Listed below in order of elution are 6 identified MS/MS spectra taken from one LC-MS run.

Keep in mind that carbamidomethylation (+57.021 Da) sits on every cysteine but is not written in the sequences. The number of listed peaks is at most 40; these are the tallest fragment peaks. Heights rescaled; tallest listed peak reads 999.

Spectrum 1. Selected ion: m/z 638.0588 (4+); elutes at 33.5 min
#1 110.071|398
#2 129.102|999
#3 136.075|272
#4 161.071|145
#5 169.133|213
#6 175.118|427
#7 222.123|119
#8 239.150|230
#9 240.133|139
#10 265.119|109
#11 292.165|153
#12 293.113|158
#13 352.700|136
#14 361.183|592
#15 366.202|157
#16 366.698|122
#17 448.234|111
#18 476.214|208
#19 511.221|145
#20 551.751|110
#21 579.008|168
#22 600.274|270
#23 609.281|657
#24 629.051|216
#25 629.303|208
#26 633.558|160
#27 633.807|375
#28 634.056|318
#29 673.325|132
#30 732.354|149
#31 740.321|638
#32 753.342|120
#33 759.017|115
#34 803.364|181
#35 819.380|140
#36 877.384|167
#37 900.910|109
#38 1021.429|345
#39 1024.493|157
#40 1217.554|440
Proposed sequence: QKQNLHYEYKPVGSHTYDGER, almost certain
Chemical formula: C112H165N33O36
Share of listed intensity explained: 71%
Order not fixed by the main ion series: Q1-H6, E8-Y9, P11-V12, G13-S14, T16-Y17, G19-E20
Peaks accounted for:
y1	175.118
y3	361.183
y4	476.214
y6	740.321
y7	877.384
y9	1021.429
y9++	511.221
y11	1217.554
y11++	609.281
y12++	673.325
y14++	819.380
y15++	900.910
y10-H2O++	551.751
y11-H2O++	600.274
b2-H2O	239.150
b2-NH3	240.133
b6-H2O++	366.202
b6-NH3++	366.698
b8-NH3	1024.493
precursor-H2O++++	633.558
precursor-NH3++++	633.807
int TY	265.119
int YK	292.165
int YE	293.113
H immonium	110.071
Y immonium	136.075
precursor-NH3++++ isotope	634.056

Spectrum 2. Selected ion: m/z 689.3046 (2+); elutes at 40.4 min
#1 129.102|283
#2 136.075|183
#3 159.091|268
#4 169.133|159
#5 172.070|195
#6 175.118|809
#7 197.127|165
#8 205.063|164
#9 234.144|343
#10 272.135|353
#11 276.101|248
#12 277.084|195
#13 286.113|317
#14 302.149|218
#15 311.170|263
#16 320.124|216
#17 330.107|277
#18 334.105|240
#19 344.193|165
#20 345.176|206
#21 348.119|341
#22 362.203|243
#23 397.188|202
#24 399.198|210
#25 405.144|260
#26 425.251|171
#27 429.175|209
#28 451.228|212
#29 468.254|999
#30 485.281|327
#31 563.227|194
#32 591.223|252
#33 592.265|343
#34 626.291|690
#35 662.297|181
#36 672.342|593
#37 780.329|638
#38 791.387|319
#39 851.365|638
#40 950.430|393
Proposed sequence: NGDNWNDSIQSK, highly likely
Chemical formula: C56H84N18O23
Share of listed intensity explained: 16%
Order not fixed by the main ion series: N1-G2, D3-W5, N6-I9, S11-K12
Peaks accounted for:
y2	234.144
y3	362.203
y7	791.387
b2	172.070
y1-H2O	129.102
y3-H2O	344.193
y3-NH3	345.176
W immonium	159.091

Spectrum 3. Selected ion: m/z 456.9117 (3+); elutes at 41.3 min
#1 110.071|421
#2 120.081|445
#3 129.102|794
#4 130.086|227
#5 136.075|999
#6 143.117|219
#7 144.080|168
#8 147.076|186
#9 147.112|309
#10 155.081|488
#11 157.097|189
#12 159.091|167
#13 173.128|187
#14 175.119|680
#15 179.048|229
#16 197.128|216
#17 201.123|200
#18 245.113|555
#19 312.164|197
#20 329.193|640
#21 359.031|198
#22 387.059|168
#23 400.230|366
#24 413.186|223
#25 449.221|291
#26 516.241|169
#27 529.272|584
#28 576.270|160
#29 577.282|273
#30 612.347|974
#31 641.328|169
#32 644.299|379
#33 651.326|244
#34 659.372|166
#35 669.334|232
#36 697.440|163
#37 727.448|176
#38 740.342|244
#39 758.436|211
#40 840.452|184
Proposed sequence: LREVNIDEAPGR, almost certain
Chemical formula: C57H97N19O20
Share of listed intensity explained: 31%
Order not fixed by the main ion series: L1-N5, P10-G11
Peaks accounted for:
y1	175.119
y3	329.193
y4	400.230
y5	529.272
y6	644.299
b5	612.347
b7	840.452
y3-NH3	312.164

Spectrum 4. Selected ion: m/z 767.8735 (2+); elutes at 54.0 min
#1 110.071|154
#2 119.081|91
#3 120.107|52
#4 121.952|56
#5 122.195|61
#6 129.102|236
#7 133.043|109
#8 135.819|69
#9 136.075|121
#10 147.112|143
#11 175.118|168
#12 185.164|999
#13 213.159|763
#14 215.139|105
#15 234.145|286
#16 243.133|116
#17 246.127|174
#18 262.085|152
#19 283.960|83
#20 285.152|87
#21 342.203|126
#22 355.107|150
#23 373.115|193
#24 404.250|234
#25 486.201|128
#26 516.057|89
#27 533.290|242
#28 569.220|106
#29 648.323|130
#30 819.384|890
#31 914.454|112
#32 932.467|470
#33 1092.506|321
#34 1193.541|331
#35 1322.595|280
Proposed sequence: VLETCLGNDEGISK, almost certain
Chemical formula: C63H107N17O25S
Share of listed intensity explained: 77%
Order not fixed by the main ion series: V1-L2, G7-N8, G11-I12
Peaks accounted for:
y1	147.112
y2	234.145
y4	404.250
y5	533.290
y6	648.323
y8	819.384
y9	932.467
y10	1092.506
y11	1193.541
y12	1322.595
b2	213.159
b3	342.203
y1-H2O	129.102
y9-H2O	914.454
a2	185.164
int LE-CO	215.139
int LE	243.133
int TC	262.085
C(cam) immonium	133.043

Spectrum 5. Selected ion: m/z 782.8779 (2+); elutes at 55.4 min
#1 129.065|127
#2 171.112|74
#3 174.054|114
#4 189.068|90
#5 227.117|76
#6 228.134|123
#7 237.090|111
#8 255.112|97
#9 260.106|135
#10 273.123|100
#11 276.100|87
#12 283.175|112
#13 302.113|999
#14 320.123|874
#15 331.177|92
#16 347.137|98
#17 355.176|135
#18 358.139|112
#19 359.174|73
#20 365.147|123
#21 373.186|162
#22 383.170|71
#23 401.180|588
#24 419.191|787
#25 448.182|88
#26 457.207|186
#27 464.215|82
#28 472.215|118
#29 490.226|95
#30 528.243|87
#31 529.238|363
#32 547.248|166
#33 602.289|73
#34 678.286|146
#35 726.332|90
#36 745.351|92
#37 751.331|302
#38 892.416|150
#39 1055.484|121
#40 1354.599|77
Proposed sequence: IPGNQYFNSASPNR, highly likely
Chemical formula: C68H101N21O22
Share of listed intensity explained: 8%
Order not fixed by the main ion series: G3-Q5, N8-R14
Peaks accounted for:
y7	745.351
y8	892.416
y9	1055.484
y9++	528.243
y12	1354.599
y13++	726.332

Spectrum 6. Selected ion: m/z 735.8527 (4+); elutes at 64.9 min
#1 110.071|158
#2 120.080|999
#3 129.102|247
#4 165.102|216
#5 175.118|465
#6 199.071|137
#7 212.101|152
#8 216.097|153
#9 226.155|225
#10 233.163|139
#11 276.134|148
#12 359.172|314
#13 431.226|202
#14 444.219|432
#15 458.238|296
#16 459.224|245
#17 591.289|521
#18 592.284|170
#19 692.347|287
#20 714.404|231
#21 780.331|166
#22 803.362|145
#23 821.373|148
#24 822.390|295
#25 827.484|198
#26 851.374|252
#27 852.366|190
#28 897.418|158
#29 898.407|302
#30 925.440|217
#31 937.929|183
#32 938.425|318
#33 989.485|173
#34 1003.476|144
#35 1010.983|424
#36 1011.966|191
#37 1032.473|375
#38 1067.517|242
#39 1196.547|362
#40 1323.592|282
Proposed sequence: ESFLLNTDPKPTHHGAYPNETFGPDR, highly likely
Chemical formula: C131H190N36O42
Share of listed intensity explained: 49%
Order not fixed by the main ion series: E1-D8, P9-K10, P11-H14, G15-Y17, P18-N19, E20-T21, G23-D25
Peaks accounted for:
y1	175.118
y4	444.219
y5	591.289
y7	821.373
y9	1032.473
y12	1323.592
y16++	898.407
y18++	1010.983
y7-H2O	803.362
b2-H2O	199.071
b4-H2O	459.224
int PN	212.101
int NT	216.097
int PK	226.155
H immonium	110.071
F immonium	120.080

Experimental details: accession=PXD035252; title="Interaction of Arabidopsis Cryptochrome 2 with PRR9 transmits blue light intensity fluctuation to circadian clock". The sample is from Arabidopsis thaliana. Conditions of this sample: genotype: PRR9:PRR9-GFP transgenic; material: seedlings; treatment: blue light 40 µmol m-2 s-1; time: 5 h blue light from ZT0 (ZT5); medium: MS medium with 3% sucrose; extract: GFP-Trap immunoprecipitation of PRR9-GFP, on-bead trypsin digest. Proteolysis: trypsin. Spectra from Orbitrap Fusion Lumos, fragmentation method HCD.